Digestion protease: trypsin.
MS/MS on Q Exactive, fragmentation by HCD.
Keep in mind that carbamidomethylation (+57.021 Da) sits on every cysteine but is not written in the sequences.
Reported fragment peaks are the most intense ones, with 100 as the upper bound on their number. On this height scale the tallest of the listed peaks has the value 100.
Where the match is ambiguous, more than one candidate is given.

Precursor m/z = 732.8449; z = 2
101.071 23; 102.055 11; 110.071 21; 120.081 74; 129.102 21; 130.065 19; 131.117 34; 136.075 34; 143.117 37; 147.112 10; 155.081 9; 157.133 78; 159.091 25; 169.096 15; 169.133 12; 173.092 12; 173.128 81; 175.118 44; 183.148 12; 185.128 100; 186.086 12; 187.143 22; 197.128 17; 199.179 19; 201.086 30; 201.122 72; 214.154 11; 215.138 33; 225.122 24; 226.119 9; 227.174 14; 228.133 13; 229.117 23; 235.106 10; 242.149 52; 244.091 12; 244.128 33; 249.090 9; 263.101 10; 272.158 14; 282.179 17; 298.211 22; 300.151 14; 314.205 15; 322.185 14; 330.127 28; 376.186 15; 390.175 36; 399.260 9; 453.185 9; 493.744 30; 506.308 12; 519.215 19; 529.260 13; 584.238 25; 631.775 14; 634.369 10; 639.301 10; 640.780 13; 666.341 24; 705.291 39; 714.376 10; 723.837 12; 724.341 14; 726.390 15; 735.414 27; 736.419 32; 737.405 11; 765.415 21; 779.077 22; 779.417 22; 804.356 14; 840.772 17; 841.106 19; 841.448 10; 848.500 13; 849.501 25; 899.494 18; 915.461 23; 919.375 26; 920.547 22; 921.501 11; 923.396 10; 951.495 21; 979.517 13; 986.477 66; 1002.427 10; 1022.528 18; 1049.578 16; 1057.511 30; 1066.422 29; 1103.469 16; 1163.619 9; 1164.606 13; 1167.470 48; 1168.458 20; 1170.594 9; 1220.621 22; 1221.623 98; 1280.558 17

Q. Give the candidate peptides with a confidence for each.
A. ALLTM(+15.99)DVWEHAY
Assignment confidence: 99%

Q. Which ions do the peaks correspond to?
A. immonium E 102.06; immonium H 110.07; immonium Y 136.08; a2 157.13; immonium W 159.09; b2 185.13; y2-H2O 235.11; b3 298.21; y3 390.18; b4 399.26; internal WEH 453.19; y4 519.22; y9++ 584.24; y10-H2O++ 631.78; y10++ 640.78; y5 705.29; parent-H2O++ 723.84; parent-H2O++ isotope 724.34; y6 804.36; y8-CH4SO 1002.43; y8 1066.42; y9-CH4SO 1103.47; y9 1167.47; y10 1280.56

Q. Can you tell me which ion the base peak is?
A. m/z 185.128: b2, the first 2 residues (AL), charge 1+.

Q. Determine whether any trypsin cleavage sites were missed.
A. No site was missed.

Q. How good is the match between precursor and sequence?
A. Using the theoretical m/z of 732.8450, one obtains an error of -0.2 ppm.